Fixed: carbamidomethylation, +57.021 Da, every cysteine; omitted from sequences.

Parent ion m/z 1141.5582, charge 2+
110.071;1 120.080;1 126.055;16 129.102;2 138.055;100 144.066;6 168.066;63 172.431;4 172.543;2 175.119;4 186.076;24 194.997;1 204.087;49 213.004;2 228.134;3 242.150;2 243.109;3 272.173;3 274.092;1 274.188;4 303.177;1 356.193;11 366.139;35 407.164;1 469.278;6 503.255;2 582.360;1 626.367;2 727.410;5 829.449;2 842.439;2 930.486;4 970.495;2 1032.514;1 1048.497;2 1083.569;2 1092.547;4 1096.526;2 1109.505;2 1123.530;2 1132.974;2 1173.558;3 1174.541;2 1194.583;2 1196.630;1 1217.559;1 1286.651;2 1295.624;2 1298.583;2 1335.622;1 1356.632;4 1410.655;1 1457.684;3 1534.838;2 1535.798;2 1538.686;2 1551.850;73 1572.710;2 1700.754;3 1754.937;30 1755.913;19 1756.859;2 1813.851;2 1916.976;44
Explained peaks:
m/z 138.055: HexNAc fragment oxonium
m/z 144.066: HexNAc fragment oxonium
m/z 168.066: HexNAc-2H2O oxonium
m/z 175.119: y1
m/z 186.076: HexNAc-H2O oxonium
m/z 204.087: HexNAc oxonium
m/z 228.134: b2
m/z 242.150: int(QL)
m/z 243.109: int(NQ)
m/z 272.173: y2
m/z 356.193: b3
m/z 366.139: HexHexNAc oxonium
m/z 469.278: b4
m/z 582.360: b5
m/z 626.367: y6
m/z 727.410: y7
m/z 842.439: y8
m/z 970.495: y9
m/z 1083.569: y10
m/z 1551.850: Y0
m/z 1754.937: Y1
Leading candidate: INQLLQDTPVASPR with O-linked sugar of composition HexNAc2Hex2 (+730.264 Da); the site is not settled [high, 90%]
Neutral mass: 2281.102 Da

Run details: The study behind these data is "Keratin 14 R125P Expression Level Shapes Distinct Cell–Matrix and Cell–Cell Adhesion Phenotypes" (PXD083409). Species sampled: Homo sapiens. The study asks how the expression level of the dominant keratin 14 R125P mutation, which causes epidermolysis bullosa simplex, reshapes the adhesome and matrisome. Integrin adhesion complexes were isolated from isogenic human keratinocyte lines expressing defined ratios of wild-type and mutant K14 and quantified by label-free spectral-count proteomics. Conditions of this sample: material: integrin adhesion complexes from keratinocytes; time: 72 h culture; extract: DTBP-crosslinked integrin adhesion complex isolation, in-gel trypsin digestion. Peptides were generated by digestion with trypsin. The mass spectrometer was Q Exactive HF.